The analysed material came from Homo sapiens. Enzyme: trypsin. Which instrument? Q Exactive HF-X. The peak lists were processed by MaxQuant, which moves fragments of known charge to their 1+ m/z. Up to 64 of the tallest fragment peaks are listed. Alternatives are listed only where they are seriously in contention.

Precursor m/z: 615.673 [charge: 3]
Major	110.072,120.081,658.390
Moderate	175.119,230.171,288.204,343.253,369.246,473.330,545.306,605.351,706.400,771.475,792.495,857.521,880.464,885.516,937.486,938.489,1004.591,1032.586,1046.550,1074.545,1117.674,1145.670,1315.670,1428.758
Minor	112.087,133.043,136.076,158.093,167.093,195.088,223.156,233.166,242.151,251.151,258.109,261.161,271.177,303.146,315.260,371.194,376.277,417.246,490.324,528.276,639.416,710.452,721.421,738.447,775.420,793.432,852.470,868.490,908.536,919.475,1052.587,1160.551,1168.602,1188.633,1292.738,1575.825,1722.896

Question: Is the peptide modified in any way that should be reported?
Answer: Affirmative: a TMT 6/10/11-plex tag on the N-terminus.

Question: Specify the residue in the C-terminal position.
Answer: R = arginine.

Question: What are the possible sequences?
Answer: [TMT6plex]-IFDTSSGHLIQELR [confident, 99%]

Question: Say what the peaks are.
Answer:
- 110.072: H immonium
- 112.087: R-NH3 immonium
- 120.081: F immonium
- 158.093: y1-NH3
- 167.093: GH-CO internal
- 175.119: y1
- 195.088: GH internal
- 223.156: HL-CO internal
- 230.171: whole tag
- 242.151: IQ internal
- 251.151: HL internal
- 258.109: QE internal
- 271.177: y2-NH3
- 288.204: y2
- 315.260: a1
- 343.253: b1
- 371.194: IQE internal
- 417.246: y3
- 490.324: b2
- 528.276: y4-NH3
- 545.306: y4
- 605.351: b3
- 658.390: y5
- 706.400: b4
- 771.475: y6
- 775.420: b5-H2O
- 793.432: b5
- 852.470: a6
- 880.464: b6
- 908.536: y7
- 919.475: b7-H2O
- 937.486: b7
- 1046.550: a8
- 1052.587: y9
- 1074.545: b8

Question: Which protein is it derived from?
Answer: WD repeat domain phosphoinositide-interacting protein 3 (WDR45B, Q5MNZ6), residues 212 to 225.